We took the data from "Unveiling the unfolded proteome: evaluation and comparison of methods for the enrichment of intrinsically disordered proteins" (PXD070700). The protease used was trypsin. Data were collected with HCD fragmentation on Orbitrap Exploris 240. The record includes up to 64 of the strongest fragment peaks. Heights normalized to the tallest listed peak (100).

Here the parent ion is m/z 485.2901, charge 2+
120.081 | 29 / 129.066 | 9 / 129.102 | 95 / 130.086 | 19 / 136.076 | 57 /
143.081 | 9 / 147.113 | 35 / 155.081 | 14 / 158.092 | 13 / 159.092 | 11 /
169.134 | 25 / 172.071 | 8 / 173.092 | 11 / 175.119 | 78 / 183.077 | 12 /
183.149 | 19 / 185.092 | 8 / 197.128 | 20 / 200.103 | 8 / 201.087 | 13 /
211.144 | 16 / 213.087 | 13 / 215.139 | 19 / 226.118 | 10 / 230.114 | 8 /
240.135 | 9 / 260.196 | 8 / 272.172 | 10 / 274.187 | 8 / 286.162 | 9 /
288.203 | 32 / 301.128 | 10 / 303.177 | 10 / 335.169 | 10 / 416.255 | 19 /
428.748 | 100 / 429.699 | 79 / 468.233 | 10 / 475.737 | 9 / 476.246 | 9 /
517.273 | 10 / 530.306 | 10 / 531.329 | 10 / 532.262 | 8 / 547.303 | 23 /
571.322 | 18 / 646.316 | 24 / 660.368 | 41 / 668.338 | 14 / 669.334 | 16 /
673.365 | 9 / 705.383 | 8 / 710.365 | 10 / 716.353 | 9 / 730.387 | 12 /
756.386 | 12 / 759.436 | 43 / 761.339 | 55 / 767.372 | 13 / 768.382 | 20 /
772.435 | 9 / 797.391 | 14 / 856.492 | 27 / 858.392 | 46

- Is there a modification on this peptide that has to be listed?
  None to report.

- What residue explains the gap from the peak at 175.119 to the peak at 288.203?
  The interval measures 113.084 and matches leucine or isoleucine (L/I), residue mass 113.084.

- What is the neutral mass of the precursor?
  968.566 Da, where the mass equals 2 times (m/z − 1.00728).

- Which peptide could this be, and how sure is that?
  LPVEDKIR
How sure: 99%

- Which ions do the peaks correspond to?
  y1 (175.119) | y2 (288.203) | y4 (531.329) | y5 (660.368) | y6 (759.436) | y7 (856.492) | y7 2+ (428.748) | b2 (211.144) | y1-NH3 (158.092) | a2 (183.149)

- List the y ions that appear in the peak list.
  y1, y2, y4, y5, y6 and y7.

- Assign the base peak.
  At m/z 428.748 the ion is y7 2+, which denotes the last 7 residues (PVEDKIR), charge 2+.

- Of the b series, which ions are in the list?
  b2.